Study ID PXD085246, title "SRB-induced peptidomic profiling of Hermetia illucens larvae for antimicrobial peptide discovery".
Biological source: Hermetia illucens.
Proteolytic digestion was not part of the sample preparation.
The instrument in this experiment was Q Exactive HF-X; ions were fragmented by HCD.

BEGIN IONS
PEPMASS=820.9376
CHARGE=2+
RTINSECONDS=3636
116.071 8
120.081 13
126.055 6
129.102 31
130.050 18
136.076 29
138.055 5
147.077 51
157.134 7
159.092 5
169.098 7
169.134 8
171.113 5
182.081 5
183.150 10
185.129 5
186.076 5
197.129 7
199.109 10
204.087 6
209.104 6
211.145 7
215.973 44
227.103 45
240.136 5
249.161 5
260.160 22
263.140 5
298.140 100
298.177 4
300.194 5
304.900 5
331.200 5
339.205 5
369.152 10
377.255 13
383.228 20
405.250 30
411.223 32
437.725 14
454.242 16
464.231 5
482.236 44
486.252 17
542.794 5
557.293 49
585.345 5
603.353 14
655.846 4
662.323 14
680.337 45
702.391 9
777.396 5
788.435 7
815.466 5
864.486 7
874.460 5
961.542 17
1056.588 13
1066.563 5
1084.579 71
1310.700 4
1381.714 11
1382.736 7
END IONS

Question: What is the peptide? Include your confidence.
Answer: SGSHLPTPPPIPEAIQ - very high, 99%

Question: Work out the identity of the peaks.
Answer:
147.077  y1+
260.160  y2+
331.200  y3+
557.293  y5+
864.486  y8+
961.542  y9+
369.152  b4+
482.236  b5+
680.337  b7+
777.396  b8+
437.725  b9++
486.252  b10++
1084.579  b11+
542.794  b11++
655.846  b13++
1381.714  b14+
130.050  y1-NH3+
464.231  b5-H2O+
662.323  b7-H2O+
1066.563  b11-H2O+
454.242  a5+
1056.588  a11+
157.134  int(AI-CO)
171.113  int(PT-CO)
183.150  int(LP-CO)
185.129  int(AI)
199.109  int(PT)
211.145  int(LP)
227.103  int(PE)
298.140  int(PEA)
405.250  int(PPPI)
411.223  int(IPEA)
603.353  int(PTPPPI)

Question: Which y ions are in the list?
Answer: y1, y2, y3, y5, y8 and y9.

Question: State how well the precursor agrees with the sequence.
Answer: Theoretical m/z 820.9358; mass error +2.2 ppm.